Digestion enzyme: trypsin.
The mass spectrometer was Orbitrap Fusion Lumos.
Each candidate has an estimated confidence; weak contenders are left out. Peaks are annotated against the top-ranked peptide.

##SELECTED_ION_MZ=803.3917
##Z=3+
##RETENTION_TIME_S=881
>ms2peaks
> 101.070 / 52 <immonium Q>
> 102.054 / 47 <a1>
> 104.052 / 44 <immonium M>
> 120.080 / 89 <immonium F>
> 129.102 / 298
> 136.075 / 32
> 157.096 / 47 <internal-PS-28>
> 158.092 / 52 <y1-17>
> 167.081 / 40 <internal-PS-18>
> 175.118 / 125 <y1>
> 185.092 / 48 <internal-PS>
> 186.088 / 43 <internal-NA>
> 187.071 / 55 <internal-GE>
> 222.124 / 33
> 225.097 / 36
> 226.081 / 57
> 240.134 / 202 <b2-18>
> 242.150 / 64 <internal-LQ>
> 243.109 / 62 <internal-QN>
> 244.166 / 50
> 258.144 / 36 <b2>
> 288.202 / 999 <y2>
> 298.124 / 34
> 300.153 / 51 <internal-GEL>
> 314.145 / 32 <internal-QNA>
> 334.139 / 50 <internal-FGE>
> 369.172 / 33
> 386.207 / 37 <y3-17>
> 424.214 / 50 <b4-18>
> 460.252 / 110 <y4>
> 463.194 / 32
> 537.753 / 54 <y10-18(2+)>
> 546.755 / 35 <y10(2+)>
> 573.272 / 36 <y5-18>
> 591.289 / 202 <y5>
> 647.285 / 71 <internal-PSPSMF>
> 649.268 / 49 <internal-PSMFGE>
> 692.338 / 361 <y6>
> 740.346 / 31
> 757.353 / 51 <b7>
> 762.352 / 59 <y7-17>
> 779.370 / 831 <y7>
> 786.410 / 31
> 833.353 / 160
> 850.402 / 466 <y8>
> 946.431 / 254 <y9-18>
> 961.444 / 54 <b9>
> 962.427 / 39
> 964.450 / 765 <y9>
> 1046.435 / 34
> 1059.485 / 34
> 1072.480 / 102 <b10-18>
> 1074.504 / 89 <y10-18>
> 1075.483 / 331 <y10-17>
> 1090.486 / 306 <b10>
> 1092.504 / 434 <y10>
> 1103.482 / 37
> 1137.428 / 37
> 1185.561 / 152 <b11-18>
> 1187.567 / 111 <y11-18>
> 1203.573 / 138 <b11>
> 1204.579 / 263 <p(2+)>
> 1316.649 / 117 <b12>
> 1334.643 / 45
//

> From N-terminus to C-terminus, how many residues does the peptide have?
22 residues.

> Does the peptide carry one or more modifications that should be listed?
The answer is no.

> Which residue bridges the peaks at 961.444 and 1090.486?
Spacing 129.042 -> glutamate (E), residue mass 129.043.

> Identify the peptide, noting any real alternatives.
EKPSPSMFGELLQNASTMGDLR, probability 0.99